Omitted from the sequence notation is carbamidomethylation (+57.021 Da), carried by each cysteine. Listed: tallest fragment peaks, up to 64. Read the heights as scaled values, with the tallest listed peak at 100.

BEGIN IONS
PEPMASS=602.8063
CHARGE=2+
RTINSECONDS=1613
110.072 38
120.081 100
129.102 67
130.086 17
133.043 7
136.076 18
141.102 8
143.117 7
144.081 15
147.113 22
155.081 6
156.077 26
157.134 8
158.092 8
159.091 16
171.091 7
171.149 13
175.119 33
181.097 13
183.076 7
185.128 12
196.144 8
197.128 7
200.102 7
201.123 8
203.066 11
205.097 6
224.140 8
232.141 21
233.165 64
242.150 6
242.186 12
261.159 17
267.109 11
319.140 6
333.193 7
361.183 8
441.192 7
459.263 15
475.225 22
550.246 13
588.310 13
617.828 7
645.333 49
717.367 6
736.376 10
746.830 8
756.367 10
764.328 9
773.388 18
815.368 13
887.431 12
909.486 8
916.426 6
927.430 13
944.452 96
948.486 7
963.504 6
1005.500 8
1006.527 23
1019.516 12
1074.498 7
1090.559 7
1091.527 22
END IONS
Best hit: IFGNQGLNEGR
Confidence in the match: 99%
Chemical formula: C51H81N17O17
Calculated monoisotopic mass: 1203.5996 Da
Error: -1.3 ppm
Share of listed intensity explained: 49%
From protein: OTU domain-containing protein 3 (OTUD3, Q5T2D3)
Organism: Homo sapiens
Order taken from the database: none
Peak labels: immonium F at 120.081, y1-NH3 at 158.092, y1 at 175.119, int FG at 205.097, y2 at 232.141, a2 at 233.165, b2 at 261.159, int FGN at 319.140, y3 at 361.183, y4 at 475.225, y5 at 588.310, y6 at 645.333, y7-NH3 at 756.367, y7 at 773.388, y8 at 887.431, y9-NH3 at 927.430, y9 at 944.452, y10-NH3 at 1074.498, y10 at 1091.527

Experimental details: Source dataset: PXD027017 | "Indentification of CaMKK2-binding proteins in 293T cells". Origin (species): Homo sapiens. Conditions of this sample: strain: HEK293T; material: cells; genotype: Flag empty vector; treatment: pull-down control (Flag empty vector); extract: anti-Flag immunoprecipitate. Digestion of the proteins employed trypsin. Spectra were recorded on Q Exactive using HCD fragmentation.